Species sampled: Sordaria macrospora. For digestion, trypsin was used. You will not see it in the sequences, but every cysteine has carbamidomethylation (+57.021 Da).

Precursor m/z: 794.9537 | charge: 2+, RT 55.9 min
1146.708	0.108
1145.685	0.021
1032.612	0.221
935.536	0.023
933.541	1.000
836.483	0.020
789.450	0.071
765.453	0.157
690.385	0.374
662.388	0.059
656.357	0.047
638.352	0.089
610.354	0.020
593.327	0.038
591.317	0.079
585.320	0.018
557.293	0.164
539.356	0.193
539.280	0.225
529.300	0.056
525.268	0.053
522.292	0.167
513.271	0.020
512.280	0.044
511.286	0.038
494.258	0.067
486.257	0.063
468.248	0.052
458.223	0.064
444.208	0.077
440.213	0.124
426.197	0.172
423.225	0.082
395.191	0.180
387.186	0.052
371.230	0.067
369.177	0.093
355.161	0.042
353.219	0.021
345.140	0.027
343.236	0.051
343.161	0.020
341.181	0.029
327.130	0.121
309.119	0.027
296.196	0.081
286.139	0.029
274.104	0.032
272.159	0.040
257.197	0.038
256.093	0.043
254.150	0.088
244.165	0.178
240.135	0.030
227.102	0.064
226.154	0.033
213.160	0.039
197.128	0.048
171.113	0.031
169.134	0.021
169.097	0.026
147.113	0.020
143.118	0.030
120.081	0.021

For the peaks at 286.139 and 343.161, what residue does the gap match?
The gap comes to 57.022. The residue that fits is glycine (G), residue mass 57.021.

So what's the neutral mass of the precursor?
1587.893 Da, calculated as (m/z − 1.00728) × 2.

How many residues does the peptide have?
Residues: 16.

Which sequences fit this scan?
* VADGTIVPAPEPVVPK [99%]

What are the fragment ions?
933.541 (y9); 539.280 (b6-18); 1032.612 (y10); 539.356 (y5); 395.191 (internal-PAPE); 244.165 (y2); 426.197 (b5-18); 522.292 (internal-PEPVV); 557.293 (b6); 765.453 (y7); 638.352 (b7-18); 254.150 (internal-GTI-18); 423.225 (internal-PEPV); 296.196 (internal-PVV); 591.317 (internal-PAPEPV); 444.208 (b5); 371.230 (internal-GTIV); 227.102 (internal-PE); 529.300 (a6); 387.186 (internal-DGTI); 343.236 (y3); 197.128 (internal-VP); 656.357 (b7); 256.093 (internal-DGT-18); 272.159 (internal-GTI); 213.160 (internal-IV); 226.154 (y2-18); 274.104 (internal-DGT); 171.113 (b2); 143.118 (a2); 286.139 (b3); 345.140 (internal-ADGT); 169.097 (internal-PA); 1145.685 (y11); 169.134 (internal-VP-28); 836.483 (y8); 343.161 (b4); 147.113 (y1)

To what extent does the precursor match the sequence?
We calculate m/z 794.9509, so the error is +3.5 ppm.